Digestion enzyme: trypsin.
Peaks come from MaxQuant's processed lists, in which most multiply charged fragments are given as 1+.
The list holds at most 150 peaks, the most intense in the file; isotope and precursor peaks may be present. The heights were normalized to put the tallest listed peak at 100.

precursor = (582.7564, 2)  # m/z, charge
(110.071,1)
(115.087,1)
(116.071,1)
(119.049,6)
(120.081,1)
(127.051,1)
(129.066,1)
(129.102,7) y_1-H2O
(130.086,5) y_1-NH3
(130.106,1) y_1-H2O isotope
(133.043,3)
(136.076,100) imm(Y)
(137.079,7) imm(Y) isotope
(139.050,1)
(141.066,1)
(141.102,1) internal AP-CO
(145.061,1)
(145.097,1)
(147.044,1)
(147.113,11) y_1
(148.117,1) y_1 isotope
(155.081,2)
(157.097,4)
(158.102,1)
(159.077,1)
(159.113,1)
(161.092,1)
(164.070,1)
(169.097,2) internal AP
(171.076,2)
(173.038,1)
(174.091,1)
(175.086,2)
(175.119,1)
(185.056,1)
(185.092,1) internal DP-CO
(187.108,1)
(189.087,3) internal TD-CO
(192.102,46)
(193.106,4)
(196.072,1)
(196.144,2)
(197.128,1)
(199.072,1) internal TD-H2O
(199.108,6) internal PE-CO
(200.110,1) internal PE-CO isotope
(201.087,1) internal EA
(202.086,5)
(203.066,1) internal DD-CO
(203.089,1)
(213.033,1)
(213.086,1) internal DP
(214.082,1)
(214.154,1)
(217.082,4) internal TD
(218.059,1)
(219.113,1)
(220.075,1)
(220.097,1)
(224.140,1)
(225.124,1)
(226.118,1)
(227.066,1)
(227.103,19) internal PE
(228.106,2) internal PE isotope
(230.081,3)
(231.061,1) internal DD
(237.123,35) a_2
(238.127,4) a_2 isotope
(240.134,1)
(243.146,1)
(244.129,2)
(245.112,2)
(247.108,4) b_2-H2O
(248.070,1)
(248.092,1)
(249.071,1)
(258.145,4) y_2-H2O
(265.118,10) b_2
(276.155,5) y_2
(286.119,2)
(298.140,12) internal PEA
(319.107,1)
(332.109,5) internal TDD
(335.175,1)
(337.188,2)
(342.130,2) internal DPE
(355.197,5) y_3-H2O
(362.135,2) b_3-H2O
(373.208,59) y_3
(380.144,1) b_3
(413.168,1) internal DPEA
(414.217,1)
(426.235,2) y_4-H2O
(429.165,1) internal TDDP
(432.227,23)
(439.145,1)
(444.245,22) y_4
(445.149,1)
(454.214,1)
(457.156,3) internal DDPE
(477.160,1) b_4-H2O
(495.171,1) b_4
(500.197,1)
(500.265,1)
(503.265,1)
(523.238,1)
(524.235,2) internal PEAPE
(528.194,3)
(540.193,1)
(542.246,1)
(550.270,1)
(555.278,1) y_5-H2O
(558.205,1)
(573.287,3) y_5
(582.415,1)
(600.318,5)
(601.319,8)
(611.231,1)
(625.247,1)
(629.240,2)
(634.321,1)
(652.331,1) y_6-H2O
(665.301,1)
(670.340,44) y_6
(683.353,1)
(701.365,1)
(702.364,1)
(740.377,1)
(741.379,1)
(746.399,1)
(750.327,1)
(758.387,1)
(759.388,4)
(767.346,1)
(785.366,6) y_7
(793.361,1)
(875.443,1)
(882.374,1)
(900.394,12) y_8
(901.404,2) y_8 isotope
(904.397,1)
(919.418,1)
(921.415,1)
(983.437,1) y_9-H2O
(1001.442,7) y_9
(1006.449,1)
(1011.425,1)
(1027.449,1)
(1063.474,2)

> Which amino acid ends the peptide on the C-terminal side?
Lysine (K).

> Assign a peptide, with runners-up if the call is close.
YTDDPEAPEK - firm